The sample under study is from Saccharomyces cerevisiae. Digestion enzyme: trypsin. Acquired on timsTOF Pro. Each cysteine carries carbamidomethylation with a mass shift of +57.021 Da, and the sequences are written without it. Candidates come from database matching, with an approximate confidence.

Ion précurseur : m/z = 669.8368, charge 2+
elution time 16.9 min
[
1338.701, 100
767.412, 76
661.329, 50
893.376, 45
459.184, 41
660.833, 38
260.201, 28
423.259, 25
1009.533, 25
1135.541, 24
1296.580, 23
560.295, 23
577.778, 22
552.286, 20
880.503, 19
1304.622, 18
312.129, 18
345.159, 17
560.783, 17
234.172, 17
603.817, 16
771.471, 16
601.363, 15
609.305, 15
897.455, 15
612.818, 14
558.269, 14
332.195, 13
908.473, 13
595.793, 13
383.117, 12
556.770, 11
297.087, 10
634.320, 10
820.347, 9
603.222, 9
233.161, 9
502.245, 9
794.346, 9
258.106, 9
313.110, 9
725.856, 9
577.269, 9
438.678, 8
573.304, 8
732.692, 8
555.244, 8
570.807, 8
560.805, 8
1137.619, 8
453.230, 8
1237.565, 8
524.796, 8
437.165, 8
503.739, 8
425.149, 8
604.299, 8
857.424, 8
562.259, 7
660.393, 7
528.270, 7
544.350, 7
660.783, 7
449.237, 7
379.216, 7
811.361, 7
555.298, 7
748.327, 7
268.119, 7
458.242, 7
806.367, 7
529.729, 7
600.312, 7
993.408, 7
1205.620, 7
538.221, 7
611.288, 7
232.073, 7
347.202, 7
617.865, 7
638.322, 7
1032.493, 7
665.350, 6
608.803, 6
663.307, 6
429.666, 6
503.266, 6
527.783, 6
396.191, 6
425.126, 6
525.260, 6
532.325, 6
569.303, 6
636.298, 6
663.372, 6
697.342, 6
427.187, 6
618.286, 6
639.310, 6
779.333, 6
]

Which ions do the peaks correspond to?
y2 260.201; b3-H2O 312.129; b3-NH3 313.110; int. VNM 345.159; y3 423.259; int. IVNM 458.242; b4 459.184; b5-NH3 555.244; y9-H2O^2 560.295; y9-NH3^2 560.783; y9^2 569.303; y10-H2O^2 603.817; y10-NH3^2 604.299; y10^2 612.818; p-H2O^2 660.833; p-NH3^2 661.329; y6 767.412; y7 880.503; y8 1009.533; y9 1137.619

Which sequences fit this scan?
1) NSQEIVNMYLK, 0.99